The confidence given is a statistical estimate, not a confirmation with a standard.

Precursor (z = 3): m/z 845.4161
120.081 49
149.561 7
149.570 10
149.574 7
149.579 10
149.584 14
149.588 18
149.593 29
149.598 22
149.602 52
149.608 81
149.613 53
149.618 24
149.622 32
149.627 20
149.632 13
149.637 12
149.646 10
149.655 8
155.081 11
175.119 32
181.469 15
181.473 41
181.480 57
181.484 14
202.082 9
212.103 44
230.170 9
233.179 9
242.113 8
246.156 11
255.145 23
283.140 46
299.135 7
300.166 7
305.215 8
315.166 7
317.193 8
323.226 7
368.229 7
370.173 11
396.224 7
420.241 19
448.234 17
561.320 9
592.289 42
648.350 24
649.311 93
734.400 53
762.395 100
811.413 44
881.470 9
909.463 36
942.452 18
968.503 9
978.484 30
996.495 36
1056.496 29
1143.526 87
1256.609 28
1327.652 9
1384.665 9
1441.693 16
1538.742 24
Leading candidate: [+304.2071]-DGDGIFSPGGAISNMYSIMAAR
Certainty: 0.99
Runners-up: -
Modified residues: a TMTpro tag on the N-terminus
Molecular formula: C103[13C]7H173N27[15N]2O35S2
Precursor error: -0.0 ppm
Intensity explained: 62%
Backbone bonds with an ion: 20 of 21
Measured neutral mass: 2533.226 Da
Assigned peaks: y1 (175.119), y2 (246.156), y3 (317.193), y4 (448.234), y5 (561.320), y6 (648.350), y7 (811.413), y8 (942.452), y9 (1056.496), y10 (1143.526), y11 (1256.609), y12 (1327.652), y13 (1384.665), y14 (1441.693), y15 (1538.742), b1 (420.241), b3 (592.289), b4 (649.311), b5 (762.395), b6 (909.463), b7 (996.495), y3-NH3 (300.166), b7-H2O (978.484), a5 (734.400), a6 (881.470), a7 (968.503), internal-PG (155.081), internal-SN (202.082), internal-PGG (212.103), internal-SPG (242.113), internal-PGGA (283.140), internal-SPGG (299.135), internal-ISN (315.166), internal-PGGAI (396.224), F immonium (120.081), cleaved tag (305.215)

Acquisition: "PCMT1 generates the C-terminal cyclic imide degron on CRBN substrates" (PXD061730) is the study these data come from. The study covers Homo sapiens and Mus musculus. The sample: run type: fraction series; material: hippocampus; tmt channels: wild type and Crbn knockout mice (4 each); fraction: 4. The protease here was trypsin. Acquired on Orbitrap Eclipse with HCD.